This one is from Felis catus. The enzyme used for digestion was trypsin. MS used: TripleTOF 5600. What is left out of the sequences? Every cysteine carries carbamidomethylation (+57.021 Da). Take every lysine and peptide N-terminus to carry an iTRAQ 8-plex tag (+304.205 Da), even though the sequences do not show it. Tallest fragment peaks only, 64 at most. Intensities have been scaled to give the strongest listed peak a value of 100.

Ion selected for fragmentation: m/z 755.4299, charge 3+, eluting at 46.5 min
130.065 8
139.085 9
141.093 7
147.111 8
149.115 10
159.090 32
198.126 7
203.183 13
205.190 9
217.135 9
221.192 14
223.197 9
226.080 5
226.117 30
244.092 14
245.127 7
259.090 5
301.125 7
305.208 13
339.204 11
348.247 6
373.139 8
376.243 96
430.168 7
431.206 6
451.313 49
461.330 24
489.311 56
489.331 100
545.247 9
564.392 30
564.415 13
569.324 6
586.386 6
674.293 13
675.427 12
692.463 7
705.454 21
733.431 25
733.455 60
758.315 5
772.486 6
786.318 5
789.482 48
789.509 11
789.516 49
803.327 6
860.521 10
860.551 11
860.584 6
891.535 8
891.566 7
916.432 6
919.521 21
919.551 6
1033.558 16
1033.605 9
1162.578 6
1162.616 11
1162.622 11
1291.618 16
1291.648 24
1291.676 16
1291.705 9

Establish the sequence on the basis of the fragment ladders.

Given a precursor m/z of 755.4299 and a charge of 3+, the neutral mass equals 2263.268 Da.

For the y series, read from the C-terminus and start from water plus a proton (19.018):
y1 451.313: +432.295 = K(+304.21)
y2 564.392: +113.079 = L/I
y3 692.463: +128.071 = Q
y4 789.516: +97.053 = P
y5 860.551: +71.035 = A
Beyond the last y ion, up to the whole peptide (MH+): 1403.72 = an unassigned stretch

From a start of one proton (1.007), the b ions read from the N-terminal end:
b1 376.243: +375.236 = A with the terminal +304.21
b2 489.331: +113.088 = L/I
b3 586.386: +97.055 = P
b4 733.455: +147.069 = F
b5 919.521: +186.066 = W
b6 1033.558: +114.037 = N

The complement of y 860.551 lies 371.17 from b 1033.558: an unassigned stretch

What the steps support is ALPFWN[371.17 Da]APQLK; they leave the rest open. Read L as L or I.

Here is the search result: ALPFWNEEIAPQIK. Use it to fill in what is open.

The gap of 371.17 is EEI, calculated 371.169.
Peptide mass: 2263.283 Da (calculated).

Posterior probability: 0.99
Matched peaks:
* 159.090 = immonium W
* 217.135 = internal PF-CO
* 226.080 = internal NE-H2O
* 226.117 = internal PQ
* 244.092 = internal NE
* 245.127 = internal PF
* 259.090 = internal EE
* 339.204 = internal PQI
* 376.243 = b1
* 431.206 = internal PFW
* 451.313 = y1
* 461.330 = a2
* 489.331 = b2
* 545.247 = internal PFWN
* 564.392 = y2
* 586.386 = b3
* 674.293 = internal PFWNE
* 675.427 = y3-NH3
* 692.463 = y3
* 705.454 = a4
* 733.455 = b4
* 772.486 = y4-NH3
* 789.516 = y4
* 860.551 = y5
* 891.535 = a5
* 919.521 = b5
* 1033.558 = b6
* 1162.622 = b7
* 1291.676 = b8